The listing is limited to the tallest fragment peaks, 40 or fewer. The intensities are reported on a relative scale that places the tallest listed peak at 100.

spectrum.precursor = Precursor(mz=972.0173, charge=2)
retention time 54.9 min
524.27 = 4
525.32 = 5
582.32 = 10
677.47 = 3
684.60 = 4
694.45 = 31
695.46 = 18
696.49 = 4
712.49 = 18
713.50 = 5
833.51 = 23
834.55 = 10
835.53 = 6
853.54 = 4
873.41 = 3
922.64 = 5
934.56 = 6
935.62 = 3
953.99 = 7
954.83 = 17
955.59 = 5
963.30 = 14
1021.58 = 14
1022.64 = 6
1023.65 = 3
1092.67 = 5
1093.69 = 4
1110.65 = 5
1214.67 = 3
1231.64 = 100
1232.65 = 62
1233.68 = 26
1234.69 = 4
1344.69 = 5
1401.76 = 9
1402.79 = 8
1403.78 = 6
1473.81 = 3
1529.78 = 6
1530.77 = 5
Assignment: QATLGAGLPISTPC(+71.04)TTVNK
Estimated confidence: very low
Other candidates: none
Peak assignments: 524.27 (b6-H2O), 525.32 (b6-NH3), 582.32 (b7-NH3), 684.60 (a8), 694.45 (b8-H2O), 712.49 (b8), 713.50 (b8 isotope), 833.51 (y7), 834.55 (y7 isotope), 922.64 (b10), 934.56 (y8), 935.62 (y8 isotope), 963.30 (precursor-H2O++), 1021.58 (y9), 1022.64 (y9 isotope), 1092.67 (b12-H2O), 1110.65 (b12), 1214.67 (y11-NH3), 1231.64 (y11), 1232.65 (y11 isotope), 1344.69 (y12), 1401.76 (y13), 1402.79 (y13 isotope), 1529.78 (y15), 1530.77 (y15 isotope)

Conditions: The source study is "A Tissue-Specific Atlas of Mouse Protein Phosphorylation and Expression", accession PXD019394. Sample from Mus musculus. Protein digestion was performed with trypsin. The instrument in this experiment was LTQ Orbitrap; ions were fragmented by CID. The fragment scans are low resolution (about ±0.5 m/z).